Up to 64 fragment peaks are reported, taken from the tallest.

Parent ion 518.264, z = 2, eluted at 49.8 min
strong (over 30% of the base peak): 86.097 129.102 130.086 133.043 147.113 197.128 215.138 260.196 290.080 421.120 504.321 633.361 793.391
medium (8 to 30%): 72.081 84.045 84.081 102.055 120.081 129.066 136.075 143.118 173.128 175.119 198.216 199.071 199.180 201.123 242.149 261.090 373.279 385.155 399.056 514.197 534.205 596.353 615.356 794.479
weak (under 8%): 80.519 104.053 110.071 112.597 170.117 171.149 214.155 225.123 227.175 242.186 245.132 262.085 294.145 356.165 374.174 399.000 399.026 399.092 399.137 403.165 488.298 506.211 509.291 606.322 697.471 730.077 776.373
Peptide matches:
  EIC[+57.0215]EMLLK | 99%
Molecular formula: C44H78N10O14S2; Calculated mass: 1034.5140 Da; Matched intensity: 71%; Bond coverage: 6 of 7
Ions assigned: Imm-E-H2O (84.045), Imm-K-NH3 (84.081), Imm-L/I (86.097), a1 (102.055), Imm-M (104.053), y1-H2O (129.102), y1-NH3 (130.086), Imm-C(cam) (133.043), y1 (147.113), internal LL-CO (199.180), a2 (215.138), b2-H2O (225.123), internal LL (227.175), y2-H2O (242.186), internal ML (245.132), y2 (260.196), internal EM (261.090), internal C[+57.0215]E-CO (262.085), internal C[+57.0215]E (290.080), internal EML-H2O (356.165), y3 (373.279), internal EML (374.174), b3-H2O (385.155), b3 (403.165), internal C[+57.0215]EM (421.120), y4 (504.321), b4-H2O (514.197), internal IC[+57.0215]EM (534.205), y5-H2O (615.356), y5 (633.361), y6-NH3 (776.373), y6 (793.391)

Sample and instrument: The sample analysed here came from Schistosoma mansoni. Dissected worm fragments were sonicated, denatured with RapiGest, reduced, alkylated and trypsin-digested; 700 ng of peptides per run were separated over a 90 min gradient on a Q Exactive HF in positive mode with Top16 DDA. Sample conditions: material: esophageal fragment of adult worm; time: adult, 45 days after mouse infection. The enzyme used for digestion was trypsin. MS used: Q Exactive HF.